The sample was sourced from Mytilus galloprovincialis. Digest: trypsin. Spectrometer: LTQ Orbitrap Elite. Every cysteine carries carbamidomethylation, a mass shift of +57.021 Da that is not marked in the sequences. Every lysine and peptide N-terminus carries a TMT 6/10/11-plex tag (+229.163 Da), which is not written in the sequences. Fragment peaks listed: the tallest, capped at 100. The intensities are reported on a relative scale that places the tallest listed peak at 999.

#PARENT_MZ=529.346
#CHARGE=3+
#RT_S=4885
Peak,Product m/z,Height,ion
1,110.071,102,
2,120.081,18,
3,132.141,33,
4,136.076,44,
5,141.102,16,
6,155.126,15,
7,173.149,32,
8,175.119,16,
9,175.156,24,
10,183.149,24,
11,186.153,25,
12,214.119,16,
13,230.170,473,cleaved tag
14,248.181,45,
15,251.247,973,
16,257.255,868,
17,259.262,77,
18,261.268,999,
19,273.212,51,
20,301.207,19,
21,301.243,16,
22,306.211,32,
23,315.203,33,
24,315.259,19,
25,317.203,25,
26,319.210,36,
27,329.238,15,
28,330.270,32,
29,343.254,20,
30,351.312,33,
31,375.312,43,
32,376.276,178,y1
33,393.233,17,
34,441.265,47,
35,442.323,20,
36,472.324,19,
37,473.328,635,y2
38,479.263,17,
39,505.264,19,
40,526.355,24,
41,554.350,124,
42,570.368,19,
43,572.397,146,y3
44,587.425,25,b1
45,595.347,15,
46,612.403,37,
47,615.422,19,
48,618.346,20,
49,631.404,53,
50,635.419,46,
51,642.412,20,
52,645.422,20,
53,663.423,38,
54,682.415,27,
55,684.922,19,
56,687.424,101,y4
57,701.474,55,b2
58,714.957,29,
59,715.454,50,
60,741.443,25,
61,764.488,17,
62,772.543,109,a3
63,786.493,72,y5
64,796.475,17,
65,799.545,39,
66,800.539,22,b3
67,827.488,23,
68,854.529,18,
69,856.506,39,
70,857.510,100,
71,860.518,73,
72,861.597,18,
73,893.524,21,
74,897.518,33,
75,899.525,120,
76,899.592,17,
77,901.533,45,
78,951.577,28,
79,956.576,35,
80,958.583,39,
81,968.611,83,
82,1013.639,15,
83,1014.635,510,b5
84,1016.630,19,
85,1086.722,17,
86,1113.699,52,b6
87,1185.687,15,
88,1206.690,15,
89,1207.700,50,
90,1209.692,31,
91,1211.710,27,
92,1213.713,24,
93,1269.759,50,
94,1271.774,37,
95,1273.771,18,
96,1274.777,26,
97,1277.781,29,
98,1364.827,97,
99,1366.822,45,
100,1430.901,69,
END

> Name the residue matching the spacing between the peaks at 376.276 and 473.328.
The observed gap, 97.052, agrees with the residue mass of proline (P), 97.053.

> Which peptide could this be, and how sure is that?
KNVVDVPK
Conf.: high, 99%
Not ruled out: n/a